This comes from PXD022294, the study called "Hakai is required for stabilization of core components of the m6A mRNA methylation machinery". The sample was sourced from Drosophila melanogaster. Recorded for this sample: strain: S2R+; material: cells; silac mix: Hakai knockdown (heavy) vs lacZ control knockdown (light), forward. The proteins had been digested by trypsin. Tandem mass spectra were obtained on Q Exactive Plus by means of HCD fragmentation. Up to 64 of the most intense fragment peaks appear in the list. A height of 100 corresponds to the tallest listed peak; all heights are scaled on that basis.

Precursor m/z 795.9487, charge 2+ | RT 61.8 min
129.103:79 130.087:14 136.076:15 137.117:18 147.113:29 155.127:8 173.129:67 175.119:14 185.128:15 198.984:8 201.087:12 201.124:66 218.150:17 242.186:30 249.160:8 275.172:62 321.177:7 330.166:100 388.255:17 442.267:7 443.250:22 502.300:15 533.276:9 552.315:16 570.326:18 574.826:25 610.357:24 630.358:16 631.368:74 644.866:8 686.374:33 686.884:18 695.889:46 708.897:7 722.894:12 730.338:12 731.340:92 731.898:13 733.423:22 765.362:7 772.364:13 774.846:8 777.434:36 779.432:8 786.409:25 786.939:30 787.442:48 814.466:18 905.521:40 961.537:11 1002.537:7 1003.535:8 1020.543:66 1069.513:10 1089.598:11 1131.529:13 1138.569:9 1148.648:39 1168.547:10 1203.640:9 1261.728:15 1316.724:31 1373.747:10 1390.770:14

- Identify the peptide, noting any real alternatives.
  SIELKDKFQNIGAK (0.99)

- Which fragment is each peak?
  147.113	y1
218.150	y2
275.172	y3
388.255	y4
502.300	y5
630.358	y6
777.434	y7
905.521	y8
1020.543	y9
1148.648	y10
574.826	y10^2
1261.728	y11
631.368	y11^2
1390.770	y12
695.889	y12^2
201.124	b2
330.166	b3
443.250	b4
686.374	b6
814.466	b7
961.537	b8
1089.598	b9
1203.640	b10
1316.724	b11
1373.747	b12
722.894	b13^2
129.103	y1-H2O
130.087	y1-NH3
1002.537	y9-H2O
686.884	y12-H2O^2
173.129	a2
786.939	precursor-H2O^2
787.442	precursor-NH3^2
242.186	int(LK)
1003.535	y9-H2O isotope